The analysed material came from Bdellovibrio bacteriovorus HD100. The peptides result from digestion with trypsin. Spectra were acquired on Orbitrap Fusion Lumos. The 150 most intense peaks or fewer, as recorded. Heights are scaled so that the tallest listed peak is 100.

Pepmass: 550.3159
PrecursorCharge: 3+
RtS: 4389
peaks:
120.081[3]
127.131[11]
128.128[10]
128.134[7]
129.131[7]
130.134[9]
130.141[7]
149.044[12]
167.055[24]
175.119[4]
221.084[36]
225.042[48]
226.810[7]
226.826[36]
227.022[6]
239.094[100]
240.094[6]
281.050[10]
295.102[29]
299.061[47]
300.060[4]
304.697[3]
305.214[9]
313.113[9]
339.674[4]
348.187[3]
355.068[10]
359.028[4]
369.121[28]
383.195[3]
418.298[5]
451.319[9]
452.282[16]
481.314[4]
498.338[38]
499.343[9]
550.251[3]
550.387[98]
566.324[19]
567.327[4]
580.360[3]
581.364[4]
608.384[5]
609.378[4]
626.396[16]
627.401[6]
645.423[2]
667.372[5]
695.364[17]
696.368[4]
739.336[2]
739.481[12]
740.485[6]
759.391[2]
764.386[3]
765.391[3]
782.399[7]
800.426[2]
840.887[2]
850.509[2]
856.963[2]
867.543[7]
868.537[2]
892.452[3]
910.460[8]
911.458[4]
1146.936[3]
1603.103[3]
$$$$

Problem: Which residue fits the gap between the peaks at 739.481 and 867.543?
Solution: Difference 128.062, in line with glutamine (Q) (residue mass 128.059).

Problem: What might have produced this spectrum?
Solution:
- (+304.21)-FNESQIQPLLR	0.99

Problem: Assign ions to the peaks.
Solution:
120.081 → Imm-F
127.131 → reporter
128.128 → reporter
128.134 → reporter
129.131 → reporter
130.134 → reporter
130.141 → reporter
175.119 → y1
305.214 → whole tag
452.282 → b1
481.314 → y4-NH3
498.338 → y4
499.343 → y4 M+1
566.324 → b2
567.327 → b2 M+1
626.396 → y5
627.401 → y5 M+1
667.372 → a3
695.364 → b3
696.368 → b3 M+1
739.481 → y6
740.485 → y6 M+1
764.386 → b4-H2O
765.391 → b4-H2O M+1
782.399 → b4
850.509 → y7-NH3
867.543 → y7
892.452 → b5-H2O
910.460 → b5
911.458 → b5 M+1